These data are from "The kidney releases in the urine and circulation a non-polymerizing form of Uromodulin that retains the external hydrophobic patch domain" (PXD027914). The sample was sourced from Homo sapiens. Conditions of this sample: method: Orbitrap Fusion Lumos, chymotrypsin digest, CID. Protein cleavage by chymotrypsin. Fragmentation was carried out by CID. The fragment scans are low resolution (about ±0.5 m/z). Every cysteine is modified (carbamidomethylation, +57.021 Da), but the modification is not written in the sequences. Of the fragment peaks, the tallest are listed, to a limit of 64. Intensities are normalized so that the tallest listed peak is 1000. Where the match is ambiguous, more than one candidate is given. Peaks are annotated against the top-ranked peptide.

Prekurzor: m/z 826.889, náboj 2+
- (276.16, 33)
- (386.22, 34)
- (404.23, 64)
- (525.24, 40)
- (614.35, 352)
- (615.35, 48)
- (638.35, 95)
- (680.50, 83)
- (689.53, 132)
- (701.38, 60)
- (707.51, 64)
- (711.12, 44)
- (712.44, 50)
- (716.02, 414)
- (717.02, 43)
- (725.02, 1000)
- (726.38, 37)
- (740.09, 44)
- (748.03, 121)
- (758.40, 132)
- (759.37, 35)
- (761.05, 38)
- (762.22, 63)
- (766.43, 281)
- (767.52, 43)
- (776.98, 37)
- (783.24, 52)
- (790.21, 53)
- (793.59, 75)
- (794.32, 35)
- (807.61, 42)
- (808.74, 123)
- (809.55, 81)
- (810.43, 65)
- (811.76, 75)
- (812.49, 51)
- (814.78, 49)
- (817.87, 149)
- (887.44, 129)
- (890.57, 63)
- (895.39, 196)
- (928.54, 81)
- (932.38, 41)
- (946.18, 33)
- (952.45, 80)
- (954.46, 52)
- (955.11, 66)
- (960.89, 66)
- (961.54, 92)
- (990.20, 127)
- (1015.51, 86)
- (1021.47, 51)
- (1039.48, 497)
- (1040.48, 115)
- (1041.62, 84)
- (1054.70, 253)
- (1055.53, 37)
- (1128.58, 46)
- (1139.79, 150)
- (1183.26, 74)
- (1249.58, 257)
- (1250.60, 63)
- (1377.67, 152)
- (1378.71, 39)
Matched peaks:
* 276.16 = y2 +AW
* 404.23 = y3 +Q
* 614.35 = y5 +PI
* 701.38 = y6 +S
* 758.40 = y7 +G
* 887.44 = y8 +E
* 1015.51 = y9 +Q
* 1128.58 = y10 +L
* 525.24 = b5
* 638.35 = b6 +L
* 766.43 = b7 +Q
* 895.39 = b8 +E
* 952.45 = b9 +G
* 1039.48 = b10 +S
* 1249.58 = b12 +PI
* 1377.67 = b13 +Q
* 689.53 = b13^2+
* 725.02 = b14^2+ +A
* 386.22 = y3-H2O
* 1021.47 = b10-H2O
* 680.50 = b13-H2O^2+
* 716.02 = b14-H2O^2+
* 817.87 = prec-H2O^2+
* 615.35 = y5 13C
* 759.37 = y7 13C
* 767.52 = b7 13C
* 1040.48 = b10 13C
* 1250.60 = b12 13C
* 1378.71 = b13 13C
Proposed sequence: HSDGQLQEGSPIQAW, probability 99%
Mods: none
Formula: C71H105N21O25
Calculated monoisotopic mass: 1651.7590 Da
Backbone bonds with an ion: 9 of 14
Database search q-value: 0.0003